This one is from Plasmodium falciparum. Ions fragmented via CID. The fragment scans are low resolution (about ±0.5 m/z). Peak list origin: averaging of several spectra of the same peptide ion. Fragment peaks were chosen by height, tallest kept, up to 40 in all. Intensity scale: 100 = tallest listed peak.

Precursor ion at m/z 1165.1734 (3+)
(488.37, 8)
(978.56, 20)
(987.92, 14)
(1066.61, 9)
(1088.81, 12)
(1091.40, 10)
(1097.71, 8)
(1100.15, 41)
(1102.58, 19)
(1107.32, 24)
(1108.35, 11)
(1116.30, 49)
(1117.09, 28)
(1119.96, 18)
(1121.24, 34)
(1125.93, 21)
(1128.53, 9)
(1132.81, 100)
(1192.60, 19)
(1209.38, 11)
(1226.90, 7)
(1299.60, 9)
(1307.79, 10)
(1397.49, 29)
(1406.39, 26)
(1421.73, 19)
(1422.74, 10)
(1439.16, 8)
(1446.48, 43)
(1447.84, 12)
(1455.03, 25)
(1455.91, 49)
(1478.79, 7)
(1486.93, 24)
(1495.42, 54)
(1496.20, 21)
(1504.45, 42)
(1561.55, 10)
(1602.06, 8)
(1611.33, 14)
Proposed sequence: KGSNNS(+79.97)NINHDIY(+79.97)NNNINDTINYTIPDQK
ID confidence: 0.45
Competing matches: KGS(+79.97)NNSNINHDIY(+79.97)NNNINDTINYTIPDQK (0.30); KGS(+79.97)NNS(+79.97)NINHDIYNNNINDTINYTIPDQK (0.10)
The site of the modification is ambiguous.
Interpreted peaks for the first candidate: 1132.81 p-H3PO4+++, 1495.42 b25-H2O++, 1504.45 b25++, 1397.49 b23++, 1455.03 b25-H3PO4++, 978.56 y8+, 1192.60 y10+, 1421.73 y12+, 1102.58 b19-H3PO4++, 1611.33 y26++, 987.92 b17-H3PO4++, 1447.84 b24++, 1091.40 y9+, 1561.55 b27-H3PO4++, 1307.79 y11+, 1422.74 y12+ M+1, 1128.53 b10-H2O+, 1097.71 y27-H2O+++